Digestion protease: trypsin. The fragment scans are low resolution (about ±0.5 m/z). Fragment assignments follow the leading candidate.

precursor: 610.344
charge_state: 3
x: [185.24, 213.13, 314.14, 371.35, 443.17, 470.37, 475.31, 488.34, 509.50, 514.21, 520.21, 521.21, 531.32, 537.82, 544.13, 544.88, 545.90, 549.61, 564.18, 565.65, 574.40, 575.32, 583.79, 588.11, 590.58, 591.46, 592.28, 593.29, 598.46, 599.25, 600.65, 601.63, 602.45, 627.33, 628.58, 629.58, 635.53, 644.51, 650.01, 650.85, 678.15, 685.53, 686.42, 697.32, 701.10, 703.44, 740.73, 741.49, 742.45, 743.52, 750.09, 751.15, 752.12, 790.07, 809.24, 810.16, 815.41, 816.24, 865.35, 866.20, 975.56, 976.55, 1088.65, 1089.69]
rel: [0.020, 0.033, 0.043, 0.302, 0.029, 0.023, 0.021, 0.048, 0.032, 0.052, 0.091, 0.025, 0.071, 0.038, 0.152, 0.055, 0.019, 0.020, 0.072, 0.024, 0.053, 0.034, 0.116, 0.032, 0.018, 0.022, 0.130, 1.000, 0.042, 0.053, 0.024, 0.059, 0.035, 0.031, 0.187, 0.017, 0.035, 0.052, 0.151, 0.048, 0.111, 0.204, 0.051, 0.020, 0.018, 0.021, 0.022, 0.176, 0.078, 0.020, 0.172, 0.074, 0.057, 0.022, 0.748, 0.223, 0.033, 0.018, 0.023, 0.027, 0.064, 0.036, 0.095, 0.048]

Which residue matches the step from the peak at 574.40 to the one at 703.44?
It works out to 129.04, which fits glutamate (E) (residue mass 129.04).

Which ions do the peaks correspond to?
{"531.32": "y4", "644.51": "y5 +L", "741.49": "y6 +P", "371.35": "y6++", "520.21": "y9++ +GKI", "628.58": "y11++ +ES", "678.15": "y12++ +V", "809.24": "y14++ +DF", "213.13": "b2 +VI", "475.31": "b4 +DF", "574.40": "b5 +V", "703.44": "b6 +E", "975.56": "b9 +SGK", "488.34": "b9++", "1088.65": "b10 +I", "593.29": "b11++ +P", "650.01": "b12++ +L", "685.53": "b6-H2O", "185.24": "a2", "686.42": "b6-H2O isotope", "976.55": "b9 isotope", "1089.69": "b10 isotope"}

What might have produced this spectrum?
* VIDFVESGKIPLDQIR: almost certain, 99%

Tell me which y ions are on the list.
y4, y5, y6, y9, y11, y12 and y14.

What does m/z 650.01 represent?
Assignment for m/z 650.01: b12++, i.e. the first 12 residues (VIDFVESGKIPL), charge 2+.

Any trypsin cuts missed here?
n = 1; after K9.